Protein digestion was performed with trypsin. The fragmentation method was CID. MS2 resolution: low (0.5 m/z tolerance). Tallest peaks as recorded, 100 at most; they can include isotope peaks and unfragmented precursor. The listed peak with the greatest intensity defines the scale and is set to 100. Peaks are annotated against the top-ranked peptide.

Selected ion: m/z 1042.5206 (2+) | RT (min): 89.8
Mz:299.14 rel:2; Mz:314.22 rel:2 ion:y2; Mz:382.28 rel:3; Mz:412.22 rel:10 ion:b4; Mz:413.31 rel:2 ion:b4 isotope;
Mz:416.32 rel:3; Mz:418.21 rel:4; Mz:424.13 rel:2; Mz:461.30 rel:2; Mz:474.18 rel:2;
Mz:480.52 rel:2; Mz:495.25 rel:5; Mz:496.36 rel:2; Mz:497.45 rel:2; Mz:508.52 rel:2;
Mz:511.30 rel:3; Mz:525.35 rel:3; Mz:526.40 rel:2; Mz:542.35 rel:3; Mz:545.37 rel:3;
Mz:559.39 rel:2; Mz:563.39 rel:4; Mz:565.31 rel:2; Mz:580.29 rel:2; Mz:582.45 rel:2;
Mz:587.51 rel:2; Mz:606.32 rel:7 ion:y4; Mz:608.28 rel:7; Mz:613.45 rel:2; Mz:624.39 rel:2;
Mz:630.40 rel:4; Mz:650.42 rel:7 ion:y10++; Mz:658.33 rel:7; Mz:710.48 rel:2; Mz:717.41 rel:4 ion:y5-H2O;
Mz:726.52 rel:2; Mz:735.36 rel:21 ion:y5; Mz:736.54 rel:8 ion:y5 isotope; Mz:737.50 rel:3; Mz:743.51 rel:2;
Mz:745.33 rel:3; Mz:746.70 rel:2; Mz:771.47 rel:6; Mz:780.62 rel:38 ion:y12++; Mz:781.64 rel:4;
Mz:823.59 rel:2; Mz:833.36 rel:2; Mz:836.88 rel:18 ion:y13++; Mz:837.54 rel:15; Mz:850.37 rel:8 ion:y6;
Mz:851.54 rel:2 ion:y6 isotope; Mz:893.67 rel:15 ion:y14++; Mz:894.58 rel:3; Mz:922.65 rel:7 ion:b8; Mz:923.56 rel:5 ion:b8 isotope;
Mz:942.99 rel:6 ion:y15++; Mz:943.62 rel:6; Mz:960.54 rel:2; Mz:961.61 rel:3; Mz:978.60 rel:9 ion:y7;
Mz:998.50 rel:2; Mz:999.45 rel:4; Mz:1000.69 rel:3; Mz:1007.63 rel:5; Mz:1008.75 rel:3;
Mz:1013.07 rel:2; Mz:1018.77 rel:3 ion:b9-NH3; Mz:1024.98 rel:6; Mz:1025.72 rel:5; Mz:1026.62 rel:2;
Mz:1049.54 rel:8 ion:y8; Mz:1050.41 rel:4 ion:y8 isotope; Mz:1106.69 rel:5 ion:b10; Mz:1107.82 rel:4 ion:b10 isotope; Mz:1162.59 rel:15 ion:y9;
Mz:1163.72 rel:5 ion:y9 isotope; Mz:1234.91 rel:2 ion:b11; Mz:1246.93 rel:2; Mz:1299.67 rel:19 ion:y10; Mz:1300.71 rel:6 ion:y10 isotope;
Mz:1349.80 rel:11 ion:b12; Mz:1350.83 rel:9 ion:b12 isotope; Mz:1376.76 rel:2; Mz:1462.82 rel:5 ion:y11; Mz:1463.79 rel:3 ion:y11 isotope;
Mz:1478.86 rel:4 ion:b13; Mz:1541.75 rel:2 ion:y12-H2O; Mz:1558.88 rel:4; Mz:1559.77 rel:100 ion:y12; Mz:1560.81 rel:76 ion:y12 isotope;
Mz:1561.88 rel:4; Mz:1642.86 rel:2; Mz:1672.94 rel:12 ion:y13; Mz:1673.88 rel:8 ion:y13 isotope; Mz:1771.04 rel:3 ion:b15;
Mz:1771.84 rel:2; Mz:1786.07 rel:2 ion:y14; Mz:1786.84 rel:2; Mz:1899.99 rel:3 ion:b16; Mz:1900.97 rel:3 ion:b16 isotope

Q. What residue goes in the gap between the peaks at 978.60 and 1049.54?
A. Gap 70.94: alanine (A), residue mass 71.04.

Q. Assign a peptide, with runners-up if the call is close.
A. AQVILPYHLAQDEYEER[Label:13C(6)15N(4)]
How sure: very high

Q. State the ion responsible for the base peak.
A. Peak at m/z 1559.77, assigned y12: the last 12 residues (PYHLAQDEYEER), charge 1+.

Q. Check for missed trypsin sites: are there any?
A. Count: 0.

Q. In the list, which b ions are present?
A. b4, b8, b10, b11, b12, b13, b15 and b16.